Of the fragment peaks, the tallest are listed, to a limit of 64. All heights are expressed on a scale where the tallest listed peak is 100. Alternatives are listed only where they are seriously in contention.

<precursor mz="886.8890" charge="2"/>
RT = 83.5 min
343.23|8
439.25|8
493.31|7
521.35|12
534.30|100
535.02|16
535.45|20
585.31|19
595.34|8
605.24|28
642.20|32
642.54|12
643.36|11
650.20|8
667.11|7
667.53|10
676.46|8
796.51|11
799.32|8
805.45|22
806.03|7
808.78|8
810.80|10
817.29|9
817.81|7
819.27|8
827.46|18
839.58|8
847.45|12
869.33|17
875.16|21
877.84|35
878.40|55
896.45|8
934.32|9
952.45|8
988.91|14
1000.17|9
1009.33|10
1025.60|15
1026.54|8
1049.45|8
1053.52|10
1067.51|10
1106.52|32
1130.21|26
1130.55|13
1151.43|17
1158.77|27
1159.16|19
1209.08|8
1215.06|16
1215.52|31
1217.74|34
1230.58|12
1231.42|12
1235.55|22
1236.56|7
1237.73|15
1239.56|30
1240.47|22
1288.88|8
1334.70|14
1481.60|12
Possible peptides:
1. QYFVEGDEEAAPFDR, 0.99
Mods: none
Theoretical neutral mass: 1771.7689 Da
Error: -3.1 ppm
Neutral mass: 1771.763 Da
Stretches of unproven order: Q1-Y2, P12-R15
Assignments:
534.30  y4
605.24  y5
676.46  y6
805.45  y7
934.32  y8
1049.45  y9
1106.52  y10
1235.55  y11
1334.70  y12
1481.60  y13
439.25  b3
839.58  b7
1239.56  b11
521.35  b4-NH3
650.20  b5-NH3
1151.43  b10-NH3
877.84  precursor-H2O(2+)
1236.56  y11 13C
1240.47  b11 13C

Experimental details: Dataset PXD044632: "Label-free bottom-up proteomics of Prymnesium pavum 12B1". Source organism: Prymnesium parvum. Conditions of this sample: strain: 12B1; material: lyophilized cell pellet; extract: tryptic peptides (urea/SDS lysate). Proteins were cut into peptides with trypsin. Acquired on Orbitrap Fusion with CID. The fragment scans are low resolution (about ±0.5 m/z).